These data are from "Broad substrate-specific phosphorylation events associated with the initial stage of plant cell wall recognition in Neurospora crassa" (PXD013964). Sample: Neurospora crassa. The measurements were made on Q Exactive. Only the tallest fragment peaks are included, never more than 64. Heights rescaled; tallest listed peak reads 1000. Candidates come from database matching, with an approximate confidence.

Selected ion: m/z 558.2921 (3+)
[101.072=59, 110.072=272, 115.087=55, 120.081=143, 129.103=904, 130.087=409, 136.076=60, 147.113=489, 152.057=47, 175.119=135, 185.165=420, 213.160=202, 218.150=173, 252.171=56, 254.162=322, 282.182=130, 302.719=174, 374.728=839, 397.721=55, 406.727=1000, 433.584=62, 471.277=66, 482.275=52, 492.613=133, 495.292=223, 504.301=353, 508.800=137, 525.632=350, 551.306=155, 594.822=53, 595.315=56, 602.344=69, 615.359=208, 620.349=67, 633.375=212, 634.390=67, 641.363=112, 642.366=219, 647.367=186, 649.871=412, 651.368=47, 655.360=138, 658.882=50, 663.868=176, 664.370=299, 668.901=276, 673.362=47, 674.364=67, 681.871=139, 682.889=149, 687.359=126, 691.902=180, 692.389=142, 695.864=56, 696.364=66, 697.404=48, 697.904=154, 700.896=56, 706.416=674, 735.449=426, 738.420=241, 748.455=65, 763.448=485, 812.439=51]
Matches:
* VLS[Phospho]PVREPRPPM[Oxidation]AK, 99%
Calculated monoisotopic mass: 1671.8532 Da; Backbone bonds with an ion: 5 of 13; Precursor neutral mass: 1671.854 Da; Stretches of unproven order: V1-L2, P4-E7, P8-M12
What each peak is:
129.103: y1-H2O
130.087: y1-NH3
147.113: y1
185.165: a2
213.160: b2
218.150: y2
282.182: b3-H3PO4
374.728: y7-CH4SO++
406.727: y7++
482.275: int PVRE
495.292: y5-CH4SO
508.800: b9-H3PO4++
525.632: precursor-H3PO4+++
615.359: y11-CH4SO++
647.367: y11++
681.871: y12-H3PO4++
738.420: y13-H3PO4++
748.455: y7-CH4SO
763.448: b7-H3PO4
812.439: y7